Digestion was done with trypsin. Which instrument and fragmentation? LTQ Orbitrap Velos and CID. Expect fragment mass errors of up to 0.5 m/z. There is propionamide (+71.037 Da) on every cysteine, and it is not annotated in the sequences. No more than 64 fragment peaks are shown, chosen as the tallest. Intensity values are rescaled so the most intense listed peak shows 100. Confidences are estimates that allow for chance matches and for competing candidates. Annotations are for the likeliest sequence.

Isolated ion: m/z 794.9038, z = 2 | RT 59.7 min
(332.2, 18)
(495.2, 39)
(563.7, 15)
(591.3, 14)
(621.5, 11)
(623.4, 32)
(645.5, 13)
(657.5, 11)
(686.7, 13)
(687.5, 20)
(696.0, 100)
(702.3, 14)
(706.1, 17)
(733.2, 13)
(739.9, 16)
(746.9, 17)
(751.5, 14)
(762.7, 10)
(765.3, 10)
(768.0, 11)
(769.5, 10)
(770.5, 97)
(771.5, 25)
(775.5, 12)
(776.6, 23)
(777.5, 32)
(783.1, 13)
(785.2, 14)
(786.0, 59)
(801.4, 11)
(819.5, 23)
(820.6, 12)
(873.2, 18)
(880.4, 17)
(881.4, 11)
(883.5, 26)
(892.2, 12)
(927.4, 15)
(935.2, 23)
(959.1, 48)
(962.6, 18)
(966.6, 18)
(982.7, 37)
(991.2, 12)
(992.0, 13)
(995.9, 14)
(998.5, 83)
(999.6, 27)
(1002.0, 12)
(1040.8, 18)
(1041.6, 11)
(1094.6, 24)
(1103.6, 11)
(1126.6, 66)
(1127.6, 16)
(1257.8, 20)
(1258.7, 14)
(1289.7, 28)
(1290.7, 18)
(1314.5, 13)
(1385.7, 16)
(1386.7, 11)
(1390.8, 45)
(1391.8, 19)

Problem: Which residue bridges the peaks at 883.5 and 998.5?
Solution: A difference of 115.0 is observed; it matches aspartate (D), residue mass 115.0.

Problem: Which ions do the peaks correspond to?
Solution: y12++ 696.0 | y7+ 770.5 | y9+ 998.5 | y10+ 1126.6 | prec-H2O++ 786.0 | y12+ 1390.8 | y5+ 495.2 | y6+ 623.4 | y11+ 1289.7 | y9+ isotope 999.6 | y8+ 883.5 | y7+ isotope 771.5 | b9+ 1094.6 | b7+ 819.5 | b10+ 1257.8 | y12+ isotope 1391.8 | b8+ 966.6 | y11+ isotope 1290.7 | y4+ 332.2 | b12+ 1385.7 | y10+ isotope 1127.6 | b5+ 591.3 | b10+ isotope 1258.7 | y11++ 645.5 | b7+ isotope 820.6 | b7-H2O+ 801.4 | b12+ isotope 1386.7

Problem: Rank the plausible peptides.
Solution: VVTYQDIFQYGAGK, high, 99%

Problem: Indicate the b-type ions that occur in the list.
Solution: b5, b7, b8, b9, b10 and b12.